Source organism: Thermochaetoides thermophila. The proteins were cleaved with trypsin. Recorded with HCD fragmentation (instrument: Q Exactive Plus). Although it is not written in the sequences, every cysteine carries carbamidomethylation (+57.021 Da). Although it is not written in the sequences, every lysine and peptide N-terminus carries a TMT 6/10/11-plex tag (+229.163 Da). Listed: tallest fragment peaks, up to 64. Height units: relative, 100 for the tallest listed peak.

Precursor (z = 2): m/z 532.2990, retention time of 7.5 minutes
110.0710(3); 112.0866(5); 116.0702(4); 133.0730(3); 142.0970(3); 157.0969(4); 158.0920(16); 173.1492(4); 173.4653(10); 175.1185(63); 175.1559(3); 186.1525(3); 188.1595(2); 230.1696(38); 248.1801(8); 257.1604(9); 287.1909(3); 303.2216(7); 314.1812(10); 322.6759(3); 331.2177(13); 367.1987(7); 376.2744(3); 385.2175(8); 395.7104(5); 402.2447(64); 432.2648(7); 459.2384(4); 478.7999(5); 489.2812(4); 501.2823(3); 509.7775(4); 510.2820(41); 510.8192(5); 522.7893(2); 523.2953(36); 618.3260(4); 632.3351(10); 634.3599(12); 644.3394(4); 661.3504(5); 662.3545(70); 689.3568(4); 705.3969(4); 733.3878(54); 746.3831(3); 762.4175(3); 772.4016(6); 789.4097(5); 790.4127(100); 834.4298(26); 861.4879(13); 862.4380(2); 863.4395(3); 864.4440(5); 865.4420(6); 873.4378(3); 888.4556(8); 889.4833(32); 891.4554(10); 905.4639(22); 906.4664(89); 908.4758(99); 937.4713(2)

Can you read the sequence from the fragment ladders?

The neutral mass is 1062.583 Da for the 2+ precursor at m/z 532.2990.

Take water plus a proton (19.018) as the start and read the y series from the C-terminus:
y1 175.1185: +156.1007 = R
y? 402.2447: +227.1262 = tentatively A + R, or L/I + N, or Q + V, order unknown
y? 632.3351: +230.0904 = tentatively E + T, or M + V, order unknown
Difference between MH+ and the last y ion: 431.26 = tentatively A + M, or T + T, after taking off the terminal +229.16, order unknown

Here is the b series, read from the N-terminus and starting from a proton (1.007):
b1 331.2177: +330.2104 = T with the terminal +229.16
b2 432.2648: +101.0471 = T
b4 662.3545: +230.0897 = tentatively E + T, or M + V, order unknown
b5 733.3878: +71.0333 = A
b6 790.4127: +57.0249 = G
b7 889.4833: +99.0706 = V
Delta (MH+ - H2O - last b): 156.10 = R

These singly charged ions give only part of the sequence: TT{230.0897}AGVR.

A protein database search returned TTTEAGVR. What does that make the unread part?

230.0897: TE, 230.090 by calculation
Peptide mass: 1062.587 Da (calculated).

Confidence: confident
Marked peaks: 175.1185: y1, 402.2447: y4, 632.3351: y6, 367.1987: y7++, 331.2177: b1, 432.2648: b2, 662.3545: b4, 733.3878: b5, 790.4127: b6, 889.4833: b7, 158.0920: y1-NH3, 257.1604: y2-NH3, 314.1812: y3-NH3, 385.2175: y4-NH3, 644.3394: b4-H2O, 772.4016: b6-H2O, 303.2216: a1, 634.3599: a4, 705.3969: a5, 762.4175: a6, 861.4879: a7, 523.2953: prec-H2O++, 157.0969: internal GV, 112.0866: R-NH3 immonium, 230.1696: intact tag